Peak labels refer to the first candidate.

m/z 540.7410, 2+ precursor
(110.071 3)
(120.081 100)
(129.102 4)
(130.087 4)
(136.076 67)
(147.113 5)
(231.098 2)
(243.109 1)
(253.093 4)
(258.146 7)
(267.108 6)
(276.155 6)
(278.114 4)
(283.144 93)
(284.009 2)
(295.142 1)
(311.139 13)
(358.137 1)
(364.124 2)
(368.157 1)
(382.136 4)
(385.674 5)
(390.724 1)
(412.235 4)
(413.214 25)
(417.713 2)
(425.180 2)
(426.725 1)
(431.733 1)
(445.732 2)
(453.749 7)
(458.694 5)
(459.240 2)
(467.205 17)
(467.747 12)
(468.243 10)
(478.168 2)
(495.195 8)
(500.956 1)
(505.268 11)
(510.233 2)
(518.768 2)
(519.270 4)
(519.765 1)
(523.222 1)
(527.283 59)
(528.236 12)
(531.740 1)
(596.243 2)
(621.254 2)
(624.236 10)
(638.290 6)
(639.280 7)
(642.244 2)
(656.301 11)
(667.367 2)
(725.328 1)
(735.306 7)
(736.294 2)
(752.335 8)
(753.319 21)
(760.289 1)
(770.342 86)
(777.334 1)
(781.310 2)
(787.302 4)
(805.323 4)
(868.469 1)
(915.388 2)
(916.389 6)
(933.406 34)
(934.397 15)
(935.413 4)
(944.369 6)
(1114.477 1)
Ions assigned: {"immonium F": 120.081, "a2": 283.144, "y6": 770.342, "immonium Y": 136.076, "y7": 933.406, "y3": 413.214, "y6-NH3": 753.319, "y7(2+)": 467.205, "b2": 311.139, "y4": 528.236, "y5": 656.301, "int(NQDH)": 495.195, "y6-H2O": 752.335, "y5-NH3": 639.280, "y2-H2O": 258.146, "y2": 276.155, "int(HE)": 267.108, "y5-H2O": 638.290, "y7-NH3": 916.389, "y6(2+)": 385.674, "y1": 147.113, "y7-NH3(2+)": 458.694, "b6": 805.323, "int(DH)": 253.093, "y1-NH3": 130.087, "int(DHE)": 382.136, "y1-H2O": 129.102, "int(YN)": 278.114, "immonium H": 110.071, "y4-H2O": 510.233, "b3": 425.180, "int(DHE-H2O)": 364.124, "y7-H2O": 915.388, "int(NQ)": 243.109, "a6": 777.334, "int(NQD)": 358.137, "p-H2O(2+)": 531.740}
Suggested sequence: FYNQDHEK
Certainty: very strong
Mass error: +0.2 ppm; Bonds covered: 7 of 7; Precursor neutral mass: 1079.467 Da

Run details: Sample from Homo sapiens. Frag. method: HCD.